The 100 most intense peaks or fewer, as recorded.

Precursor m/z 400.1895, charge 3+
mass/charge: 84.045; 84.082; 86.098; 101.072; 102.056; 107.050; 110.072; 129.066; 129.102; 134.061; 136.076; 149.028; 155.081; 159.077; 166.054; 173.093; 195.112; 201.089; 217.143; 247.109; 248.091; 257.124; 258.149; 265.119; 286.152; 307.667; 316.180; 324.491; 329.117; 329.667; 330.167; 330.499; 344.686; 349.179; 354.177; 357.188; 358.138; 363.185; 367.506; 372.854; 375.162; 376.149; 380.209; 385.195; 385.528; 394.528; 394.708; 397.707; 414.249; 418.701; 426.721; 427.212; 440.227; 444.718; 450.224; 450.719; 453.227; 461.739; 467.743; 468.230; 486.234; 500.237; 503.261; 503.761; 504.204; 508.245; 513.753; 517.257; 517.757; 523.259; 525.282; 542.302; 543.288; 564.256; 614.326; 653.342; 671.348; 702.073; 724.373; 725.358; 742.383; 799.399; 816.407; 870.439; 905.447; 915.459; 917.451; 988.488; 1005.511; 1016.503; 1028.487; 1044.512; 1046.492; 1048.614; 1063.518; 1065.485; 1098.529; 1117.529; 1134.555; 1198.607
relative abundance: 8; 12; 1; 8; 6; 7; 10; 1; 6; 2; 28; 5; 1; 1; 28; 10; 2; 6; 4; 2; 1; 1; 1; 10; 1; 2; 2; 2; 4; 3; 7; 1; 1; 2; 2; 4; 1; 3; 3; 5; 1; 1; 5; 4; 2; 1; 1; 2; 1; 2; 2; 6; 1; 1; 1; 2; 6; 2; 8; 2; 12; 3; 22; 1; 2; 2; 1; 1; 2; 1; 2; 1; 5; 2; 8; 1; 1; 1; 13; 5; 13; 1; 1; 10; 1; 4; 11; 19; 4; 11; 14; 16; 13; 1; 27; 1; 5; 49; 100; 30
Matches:
1. AEREKQQYM[Oxidation] (0.99)
Modified residues: oxidation on M9 | Calculated monoisotopic mass: 1197.5448 Da | Share of listed intensity explained: 35% | Backbone bonds with an ion: 8 of 8 | Protein match: SWI/SNF-related matrix-associated actin-dependent regulator of chromatin subfamily E member 1-related (HMG20B, Q9P0W2)
Explained peaks: imm. E-H2O = 84.045 | imm. K-NH3 = 84.082 | imm. Q = 101.072 | imm. E = 102.056 | imm. Y = 136.076 | y(1) = 166.054 | a(2) = 173.093 | b(2) = 201.089 | y(2)-CH4SO = 265.119 | b(5)(2+) = 307.667 | y(2) = 329.117 | b(3) = 357.188 | b(6)-NH3(2+) = 363.185 | REK internal = 414.249 | b(7)-H2O(2+) = 426.721 | b(7)-NH3(2+) = 427.212 | b(4) = 486.234 | b(8)-H2O(2+) = 508.245 | b(8)(2+) = 517.257 | REKQ internal = 542.302 | EREK internal = 543.288 | y(8)(2+) = 564.256 | b(5) = 614.326 | b(6)-H2O = 724.373 | b(6)-NH3 = 725.358 | b(6) = 742.383 | b(7) = 870.439 | y(8)-CH4SO = 1063.518

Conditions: The sample was sourced from Homo sapiens. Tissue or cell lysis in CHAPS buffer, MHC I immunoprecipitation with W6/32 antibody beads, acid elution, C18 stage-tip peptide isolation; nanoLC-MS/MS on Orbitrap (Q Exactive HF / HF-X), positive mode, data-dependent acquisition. Recorded for this sample: extract: MHC class I immunoprecipitated peptides. The peptides were measured without protease digestion.